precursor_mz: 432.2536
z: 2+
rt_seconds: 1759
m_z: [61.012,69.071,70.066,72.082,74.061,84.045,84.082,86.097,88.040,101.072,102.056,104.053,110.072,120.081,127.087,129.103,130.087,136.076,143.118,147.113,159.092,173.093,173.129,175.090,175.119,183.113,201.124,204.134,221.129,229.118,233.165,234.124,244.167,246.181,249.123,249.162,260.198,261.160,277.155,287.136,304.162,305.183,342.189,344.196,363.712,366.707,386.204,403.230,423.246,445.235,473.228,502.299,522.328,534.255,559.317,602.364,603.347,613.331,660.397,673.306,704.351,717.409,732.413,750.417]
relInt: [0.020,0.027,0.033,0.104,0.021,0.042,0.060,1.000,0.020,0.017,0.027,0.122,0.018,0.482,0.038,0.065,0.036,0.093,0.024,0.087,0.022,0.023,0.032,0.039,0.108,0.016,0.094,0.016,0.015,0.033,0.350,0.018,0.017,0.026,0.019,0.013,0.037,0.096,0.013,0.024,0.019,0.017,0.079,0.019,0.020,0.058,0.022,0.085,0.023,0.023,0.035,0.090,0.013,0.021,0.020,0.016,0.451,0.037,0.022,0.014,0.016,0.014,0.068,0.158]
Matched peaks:
* 175.12 = y1
* 304.16 = y2
* 403.23 = y3
* 502.30 = y4
* 603.35 = y5
* 750.42 = y6
* 261.16 = b2
* 287.14 = y2-NH3
* 386.20 = y3-NH3
* 366.71 = y6-H2O^2+
* 344.20 = b3-H2O
* 233.17 = a2
* 423.25 = prec-H2O^2+
* 173.13 = TV-CO internal
* 183.11 = TV-H2O internal
* 201.12 = TV internal
* 221.13 = FT-CO internal
* 229.12 = VE internal
* 249.12 = FT internal
* 72.08 = immonium V
* 74.06 = immonium T
* 84.05 = immonium E-H2O
* 86.10 = immonium L/I
* 102.06 = immonium E
* 120.08 = immonium F
Interpretation: IFTVVER, near certain
Modified residues: none | Calculated monoisotopic mass: 862.4913 Da | Intensity explained: 72% | Bond coverage: 6 of 6 | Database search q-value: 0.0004

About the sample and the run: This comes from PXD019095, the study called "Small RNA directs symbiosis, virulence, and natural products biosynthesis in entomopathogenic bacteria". Biological source: Photorhabdus laumondii. Cleaved with trypsin. MS/MS acquired on Q Exactive.